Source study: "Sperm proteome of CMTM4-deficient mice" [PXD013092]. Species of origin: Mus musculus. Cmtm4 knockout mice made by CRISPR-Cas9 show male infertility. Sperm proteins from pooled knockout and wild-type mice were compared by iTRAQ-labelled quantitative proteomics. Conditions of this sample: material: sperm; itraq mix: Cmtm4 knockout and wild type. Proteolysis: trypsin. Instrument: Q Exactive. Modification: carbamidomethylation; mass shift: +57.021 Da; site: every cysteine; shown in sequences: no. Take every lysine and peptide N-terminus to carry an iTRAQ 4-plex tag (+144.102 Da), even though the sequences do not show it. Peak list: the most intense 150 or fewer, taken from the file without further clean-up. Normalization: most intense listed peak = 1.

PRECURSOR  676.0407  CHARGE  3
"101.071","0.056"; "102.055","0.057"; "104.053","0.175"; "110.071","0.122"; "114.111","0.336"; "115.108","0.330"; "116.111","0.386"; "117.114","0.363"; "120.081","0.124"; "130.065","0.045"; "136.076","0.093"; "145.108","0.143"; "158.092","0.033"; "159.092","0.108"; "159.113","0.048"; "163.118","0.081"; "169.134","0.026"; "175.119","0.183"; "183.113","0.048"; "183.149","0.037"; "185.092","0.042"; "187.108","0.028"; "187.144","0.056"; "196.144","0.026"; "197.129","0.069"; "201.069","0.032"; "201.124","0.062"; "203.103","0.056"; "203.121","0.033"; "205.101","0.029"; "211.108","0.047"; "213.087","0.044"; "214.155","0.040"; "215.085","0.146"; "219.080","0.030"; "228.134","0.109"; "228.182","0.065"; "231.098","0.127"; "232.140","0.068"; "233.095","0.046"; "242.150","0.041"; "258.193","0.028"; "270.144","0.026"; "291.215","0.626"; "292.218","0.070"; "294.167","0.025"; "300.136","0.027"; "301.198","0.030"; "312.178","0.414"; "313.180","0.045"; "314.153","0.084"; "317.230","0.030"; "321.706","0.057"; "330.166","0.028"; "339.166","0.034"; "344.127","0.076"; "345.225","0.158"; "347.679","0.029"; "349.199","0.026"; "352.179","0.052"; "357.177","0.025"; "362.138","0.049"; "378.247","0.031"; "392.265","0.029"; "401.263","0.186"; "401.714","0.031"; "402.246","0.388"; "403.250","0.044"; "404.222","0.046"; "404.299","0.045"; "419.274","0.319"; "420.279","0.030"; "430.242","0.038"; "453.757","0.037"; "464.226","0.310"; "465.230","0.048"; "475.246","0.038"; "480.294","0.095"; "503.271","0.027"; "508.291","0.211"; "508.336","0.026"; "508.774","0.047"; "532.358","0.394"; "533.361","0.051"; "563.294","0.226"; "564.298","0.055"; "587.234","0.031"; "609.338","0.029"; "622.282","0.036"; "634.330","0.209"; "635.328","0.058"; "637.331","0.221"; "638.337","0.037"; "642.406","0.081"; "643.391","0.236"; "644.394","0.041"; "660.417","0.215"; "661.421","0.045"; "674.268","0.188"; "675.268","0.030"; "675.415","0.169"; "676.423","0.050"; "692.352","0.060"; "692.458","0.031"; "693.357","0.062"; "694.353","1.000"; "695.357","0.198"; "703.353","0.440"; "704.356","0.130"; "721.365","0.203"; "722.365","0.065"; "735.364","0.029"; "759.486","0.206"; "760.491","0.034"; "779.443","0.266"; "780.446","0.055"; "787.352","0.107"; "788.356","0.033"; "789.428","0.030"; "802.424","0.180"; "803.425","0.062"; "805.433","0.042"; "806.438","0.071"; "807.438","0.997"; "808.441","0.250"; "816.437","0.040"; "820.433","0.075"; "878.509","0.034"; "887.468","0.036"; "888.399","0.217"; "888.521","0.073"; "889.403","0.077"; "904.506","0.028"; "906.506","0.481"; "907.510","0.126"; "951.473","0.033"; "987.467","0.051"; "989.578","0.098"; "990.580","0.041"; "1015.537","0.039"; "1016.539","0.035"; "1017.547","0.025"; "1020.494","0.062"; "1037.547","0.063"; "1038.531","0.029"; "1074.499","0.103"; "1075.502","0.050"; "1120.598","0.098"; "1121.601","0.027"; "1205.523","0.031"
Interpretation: SLYEGLVMTEVQIQK
Conf.: 99%
Other possibilities: none
Modified residues: only the fixed ones
Chemical formula: C85[13C]6H152N20[15N]2O27S
Share of listed intensity explained: 61%
Cleavages seen: 14 of 14
Identified fragments: 101.071: immonium Q, 102.055: immonium E, 104.053: immonium M, 114.111: reporter ion, 115.108: reporter ion, 116.111: reporter ion, 117.114: reporter ion, 136.076: immonium Y, 145.108: cleaved tag, 203.103: int(TE-CO), 205.101: int(MT-CO), 213.087: int(TE-H2O), 214.155: int(QI-CO), 215.085: int(MT-H2O), 228.134: int(VQ), 231.098: int(TE), 232.140: b1, 233.095: int(MT), 242.150: int(QI), 291.215: y1, 292.218: y1 13C, 317.230: a2, 330.166: int(TEV), 339.166: int(EVQ-H2O), 344.127: int(MTE-H2O), 345.225: b2, 357.177: int(EVQ), 362.138: int(MTE), 401.263: y2-H2O, 402.246: y2-NH3, 403.250: y2-NH3 13C, 419.274: y2, 420.279: y2 13C, 480.294: a3, 508.291: b3, 532.358: y3, 533.361: y3 13C, 609.338: a4, 637.331: b4, 638.337: b4 13C, 642.406: y4-H2O, 643.391: y4-NH3, 644.394: y4-NH3 13C, 660.417: y4, 661.421: y4 13C, 694.353: b5, 695.357: b5 13C, 759.486: y5, 760.491: y5 13C, 779.443: a6, 780.446: a6 13C, 789.428: b6-H2O, 807.438: b6, 808.441: b6 13C, 878.509: a7, 888.521: y6, 906.506: b7, 907.510: b7 13C, 989.578: y7, 990.580: y7 13C, 1037.547: b8